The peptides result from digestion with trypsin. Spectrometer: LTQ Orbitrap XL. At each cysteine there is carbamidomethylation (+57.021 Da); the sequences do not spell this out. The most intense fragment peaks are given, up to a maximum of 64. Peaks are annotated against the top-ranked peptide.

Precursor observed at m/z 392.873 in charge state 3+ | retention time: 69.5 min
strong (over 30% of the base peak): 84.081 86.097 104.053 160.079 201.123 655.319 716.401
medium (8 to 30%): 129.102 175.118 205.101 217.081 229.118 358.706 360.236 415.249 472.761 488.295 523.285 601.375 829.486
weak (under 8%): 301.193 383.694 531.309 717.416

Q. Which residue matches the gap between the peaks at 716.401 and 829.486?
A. A gap of 113.085 fits leucine or isoleucine (L/I), residue mass 113.084.

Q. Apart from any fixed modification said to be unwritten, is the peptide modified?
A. No, there is none to report.

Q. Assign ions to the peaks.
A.
mz,ion
175.118,y1 +R
360.236,y3 +GK
488.295,y4 +Q
601.375,y5 +L
301.193,y5++
716.401,y6 +D
358.706,y6++
829.486,y7 +L
415.249,y7++
472.761,y8++ +D
523.285,y9++ +T
205.101,a2
201.123,int DL-CO
217.081,int TD
229.118,int DL
84.081,K-NH3 immonium
86.097,L/I immonium
104.053,M immonium

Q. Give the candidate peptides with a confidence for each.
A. MTDLDLQGKR (confident)

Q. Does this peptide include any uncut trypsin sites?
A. Missed cleavages: 1; C-terminal to K9.

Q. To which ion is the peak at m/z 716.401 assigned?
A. At m/z 716.401: y6, corresponding to the last 6 residues (DLQGKR), charge 1+.

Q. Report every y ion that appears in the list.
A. y1, y3, y4, y5, y6, y7, y8 and y9.